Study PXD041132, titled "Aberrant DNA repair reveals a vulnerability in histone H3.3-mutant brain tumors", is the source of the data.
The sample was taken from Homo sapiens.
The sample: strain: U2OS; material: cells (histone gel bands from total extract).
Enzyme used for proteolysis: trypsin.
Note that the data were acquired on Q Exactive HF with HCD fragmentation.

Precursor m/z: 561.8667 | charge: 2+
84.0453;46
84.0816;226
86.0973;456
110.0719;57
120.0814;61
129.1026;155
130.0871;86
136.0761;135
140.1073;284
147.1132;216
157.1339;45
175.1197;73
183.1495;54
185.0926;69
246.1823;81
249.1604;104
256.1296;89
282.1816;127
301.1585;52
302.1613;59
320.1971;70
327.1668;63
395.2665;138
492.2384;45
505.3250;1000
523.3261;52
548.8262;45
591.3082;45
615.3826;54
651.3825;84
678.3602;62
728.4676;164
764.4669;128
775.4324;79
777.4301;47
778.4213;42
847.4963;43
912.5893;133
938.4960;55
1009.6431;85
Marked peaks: 147.1132: y1 +K | 246.1823: y2 +V | 615.3826: y5 +QQL | 728.4676: y6 +I | 912.5893: y7 +K(+56.03) | 1009.6431: y8 +P | 505.3250: y8^2 | 395.2665: b3 +IPK(+56.03) | 764.4669: b6 +IQQ | 129.1026: y1-H2O | 130.0871: y1-NH3 | 183.1495: a2 | 282.1816: internal-PK(+56.03) | 523.3261: internal-PK(+56.03)IQ | 651.3825: internal-PK(+56.03)IQQ | 84.0453: imm. Q-NH3 | 84.0816: imm. K-NH3 | 86.0973: imm. L/I
Proposed sequence: IPK(+56.03)IQQLVK
Estimated probability: 90%
Other candidates: none in contention
Calculated mass: 1121.7172 Da
Mass error: +1.4 ppm
Bond coverage: 7 of 8
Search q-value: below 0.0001
Protein match: Endoplasmic reticulum chaperone BiP (HSPA5, P11021)
Residues: 368-376
Taxon: Homo sapiens
Measured neutral mass: 1121.719 Da